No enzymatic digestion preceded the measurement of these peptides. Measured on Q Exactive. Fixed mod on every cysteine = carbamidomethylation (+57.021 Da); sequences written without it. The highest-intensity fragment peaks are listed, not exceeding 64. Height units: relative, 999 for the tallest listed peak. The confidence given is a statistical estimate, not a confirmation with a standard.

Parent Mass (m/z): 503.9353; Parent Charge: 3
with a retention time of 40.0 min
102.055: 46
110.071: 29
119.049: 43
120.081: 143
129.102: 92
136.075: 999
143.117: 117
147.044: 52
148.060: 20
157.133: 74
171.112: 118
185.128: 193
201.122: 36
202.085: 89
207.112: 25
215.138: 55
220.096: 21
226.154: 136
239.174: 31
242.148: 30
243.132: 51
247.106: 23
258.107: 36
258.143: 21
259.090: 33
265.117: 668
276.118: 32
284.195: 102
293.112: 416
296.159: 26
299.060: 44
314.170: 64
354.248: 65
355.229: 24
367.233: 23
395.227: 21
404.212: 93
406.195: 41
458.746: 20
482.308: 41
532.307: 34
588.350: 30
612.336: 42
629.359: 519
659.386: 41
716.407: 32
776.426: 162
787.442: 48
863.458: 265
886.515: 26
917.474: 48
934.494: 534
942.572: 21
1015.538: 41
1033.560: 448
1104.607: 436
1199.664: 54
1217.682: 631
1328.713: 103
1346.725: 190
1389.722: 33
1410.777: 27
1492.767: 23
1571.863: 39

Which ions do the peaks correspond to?
y1 +E: 148.06
y2 +Q: 276.12
y3 +K: 404.21
y4 +K: 532.31
y5 +P: 629.36
y6 +F: 776.43
y7 +S: 863.46
y8 +A: 934.49
y9 +V: 1033.56
y10 +A: 1104.61
y11 +L: 1217.68
y12 +E: 1346.73
b2 +YE: 293.11
b3 +L: 406.20
y2-H2O: 258.11
y2-NH3: 259.09
y4-NH3(2+): 258.14
y5-NH3: 612.34
y8-NH3: 917.47
y8-H2O(2+): 458.75
y11-H2O: 1199.66
y12-H2O: 1328.71
a2: 265.12
int AV-CO: 143.12
int LA-CO: 157.13
int AV: 171.11
int LA: 185.13
int EL-CO: 215.14
int PK: 226.15
int AVA: 242.15
int EL: 243.13
int LAV: 284.20
int ELA-H2O: 296.16
int ELA: 314.17
int PKK: 354.25
int PKKQ: 482.31
immonium E: 102.06
immonium F: 120.08
immonium Y: 136.08

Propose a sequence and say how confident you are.
#1 YELAVASFPKKQE	firm

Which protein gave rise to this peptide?
Cytochrome c oxidase subunit 7A2, mitochondrial (COX7A2, P14406), residues 71 to 83.

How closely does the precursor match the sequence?
Expected m/z 503.9364; deviation -2.3 ppm.

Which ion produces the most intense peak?
m/z 136.075: immonium Y, the immonium ion of tyrosine.

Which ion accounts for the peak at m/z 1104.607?
You are looking at y10 at m/z 1104.607, which corresponds to the last 10 residues (AVASFPKKQE), charge 1+.